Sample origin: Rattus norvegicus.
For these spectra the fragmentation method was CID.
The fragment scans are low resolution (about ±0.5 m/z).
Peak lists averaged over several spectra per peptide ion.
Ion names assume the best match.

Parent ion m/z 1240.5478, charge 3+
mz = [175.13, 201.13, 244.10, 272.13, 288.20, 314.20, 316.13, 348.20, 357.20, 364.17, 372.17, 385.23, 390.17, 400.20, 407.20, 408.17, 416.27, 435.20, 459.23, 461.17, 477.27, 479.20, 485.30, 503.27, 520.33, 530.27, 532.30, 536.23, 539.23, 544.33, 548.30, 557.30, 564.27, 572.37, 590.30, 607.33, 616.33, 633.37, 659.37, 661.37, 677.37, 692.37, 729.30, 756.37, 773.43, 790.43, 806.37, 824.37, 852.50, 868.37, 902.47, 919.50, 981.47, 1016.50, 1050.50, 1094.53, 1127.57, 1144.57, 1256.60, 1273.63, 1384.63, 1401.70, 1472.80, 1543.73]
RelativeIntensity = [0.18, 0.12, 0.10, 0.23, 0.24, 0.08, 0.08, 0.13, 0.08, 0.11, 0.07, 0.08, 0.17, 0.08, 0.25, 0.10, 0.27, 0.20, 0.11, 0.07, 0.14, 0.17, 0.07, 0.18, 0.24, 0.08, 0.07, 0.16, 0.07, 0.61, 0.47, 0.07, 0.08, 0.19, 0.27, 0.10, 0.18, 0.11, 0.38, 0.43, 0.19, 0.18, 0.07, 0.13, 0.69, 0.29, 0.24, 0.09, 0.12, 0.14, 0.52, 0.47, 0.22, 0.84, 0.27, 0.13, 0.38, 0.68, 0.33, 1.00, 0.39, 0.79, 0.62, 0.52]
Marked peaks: 175.13 = y1 +R, 288.20 = y2 +I, 416.27 = y3 +Q, 544.33 = y4 +Q, 659.37 = y5 +D, 773.43 = y6 +N, 902.47 = y7 +E, 1016.50 = y8 +N, 1144.57 = y9 +Q, 1273.63 = y10 +E, 1401.70 = y11 +Q, 1472.80 = y12 +A, 1543.73 = y13 +A, 201.13 = b2 +AE, 272.13 = b3 +A, 435.20 = b4 +Y, 548.30 = b5 +L, 661.37 = b6 +I, 790.43 = b7 +E, 919.50 = b8 +E, 1050.50 = b9 +M, 607.33 = b10 2+ +Y, 729.30 = b12 2+ +DE, 756.37 = y6-NH3, 1127.57 = y9-NH3, 1256.60 = y10-NH3, 1384.63 = y11-NH3, 530.27 = b5-H2O, 244.10 = a3, 407.20 = a4, 520.33 = a5, 633.37 = a6
Proposed sequence: AEAYLIEEMYDEAIQDYEAAQEQNENDQQIR
Est. probability: 99%
Modified residues: none | Matched intensity: 75% | Protein's organism: Rattus norvegicus | Order not shown by the fragments: A1-E2, D11-E12, A13-E18